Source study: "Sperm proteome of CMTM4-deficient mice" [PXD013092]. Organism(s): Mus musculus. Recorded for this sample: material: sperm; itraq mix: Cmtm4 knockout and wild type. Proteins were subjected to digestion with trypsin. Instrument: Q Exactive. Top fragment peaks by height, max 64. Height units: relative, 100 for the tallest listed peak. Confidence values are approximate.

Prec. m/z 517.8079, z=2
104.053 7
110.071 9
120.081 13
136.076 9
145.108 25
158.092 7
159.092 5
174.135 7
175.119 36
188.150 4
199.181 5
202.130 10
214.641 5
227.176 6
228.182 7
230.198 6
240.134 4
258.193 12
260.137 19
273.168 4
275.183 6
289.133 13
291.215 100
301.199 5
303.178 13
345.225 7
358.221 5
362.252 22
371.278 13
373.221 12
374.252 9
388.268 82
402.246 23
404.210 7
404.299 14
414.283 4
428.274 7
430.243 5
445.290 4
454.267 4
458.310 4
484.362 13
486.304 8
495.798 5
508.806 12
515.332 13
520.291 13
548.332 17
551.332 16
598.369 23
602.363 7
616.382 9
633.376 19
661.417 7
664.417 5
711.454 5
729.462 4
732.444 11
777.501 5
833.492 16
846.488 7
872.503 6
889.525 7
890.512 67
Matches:
- (+144.10)-GTVLTLMR	0.99
PTMs: an iTRAQ 4-plex tag on the N-terminus | Elemental formula: C42[13C]3H83N12[15N]O12S | Calculated mass: 1033.6076 Da | Error: -6.1 ppm | Explained intensity: 33% | Bond coverage: 7 of 7 | Protein's organism: Mus musculus | Measured neutral mass: 1033.601 Da | Order not shown by the fragments: none
Peak identities:
104.053 7 immonium M
110.071 9 ?
120.081 13 ?
136.076 9 ?
145.108 25 tag ion
158.092 7 y1-NH3
159.092 5 ?
174.135 7 a1
175.119 36 y1
188.150 4 ?
199.181 5 ?
202.130 10 b1
214.641 5 ?
227.176 6 ?
228.182 7 ?
230.198 6 ?
240.134 4 ?
258.193 12 ?
260.137 19 ?
273.168 4 ?
275.183 6 a2
289.133 13 y2-NH3
291.215 100 ?
301.199 5 ?
303.178 13 b2
345.225 7 ?
358.221 5 ?
362.252 22 ?
371.278 13 ?
373.221 12 ?
374.252 9 a3
388.268 82 ?
402.246 23 b3
404.210 7 ?
404.299 14 ?
414.283 4 ?
428.274 7 ?
430.243 5 ?
445.290 4 ?
454.267 4 ?
458.310 4 ?
484.362 13 ?
486.304 8 ?
495.798 5 ?
508.806 12 prec-H2O 2+
515.332 13 b4
520.291 13 y4
548.332 17 ?
551.332 16 ?
598.369 23 b5-H2O
602.363 7 ?
616.382 9 b5
633.376 19 y5
661.417 7 ?
664.417 5 ?
711.454 5 b6-H2O
729.462 4 b6
732.444 11 y6
777.501 5 ?
833.492 16 y7
846.488 7 ?
872.503 6 ?
889.525 7 ?
890.512 67 ?